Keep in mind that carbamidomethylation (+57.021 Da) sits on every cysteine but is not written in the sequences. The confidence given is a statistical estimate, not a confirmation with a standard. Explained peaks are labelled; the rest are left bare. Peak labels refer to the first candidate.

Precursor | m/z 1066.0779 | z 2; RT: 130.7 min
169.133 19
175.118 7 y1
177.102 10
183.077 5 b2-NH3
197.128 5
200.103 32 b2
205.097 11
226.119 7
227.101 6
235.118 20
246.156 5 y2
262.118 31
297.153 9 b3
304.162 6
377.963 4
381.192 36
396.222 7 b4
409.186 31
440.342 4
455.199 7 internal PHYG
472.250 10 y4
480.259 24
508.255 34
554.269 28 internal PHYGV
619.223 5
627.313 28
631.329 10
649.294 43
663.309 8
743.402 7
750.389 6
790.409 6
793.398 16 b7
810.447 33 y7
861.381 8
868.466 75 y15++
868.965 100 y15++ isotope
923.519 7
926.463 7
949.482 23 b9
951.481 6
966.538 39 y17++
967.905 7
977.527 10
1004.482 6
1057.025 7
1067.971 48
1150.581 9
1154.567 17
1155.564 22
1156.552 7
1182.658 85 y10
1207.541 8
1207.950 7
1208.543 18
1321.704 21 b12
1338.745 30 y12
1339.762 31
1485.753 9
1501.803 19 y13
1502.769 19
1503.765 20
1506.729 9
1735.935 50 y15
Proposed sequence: AQPVPHYGVPFKPQIPEAR
Certainty: secure
Other candidates: none found
Mods: none
Molecular formula: C100H151N27O25
Calculated monoisotopic mass: 2130.1374 Da
Precursor error: +1.8 ppm
Bonds covered: 10 of 18
From protein: Targeting protein for Xklp2 (TPX2, Q9ULW0)
Location: 513-531
Precursor neutral mass: 2130.141 Da
Order taken from the database: A1-Q2, P5-H6, G8-V9, P10-K12, P13-I15, P16-E17

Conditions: Taxon: Homo sapiens. Sample details: strain: K562; treatment: none (nuclear proteome); extract: nuclear extract, FASP digest; method: label-free, UPS2 spike-in. Proteins were proteolysed with trypsin. Acquired with HCD fragmentation.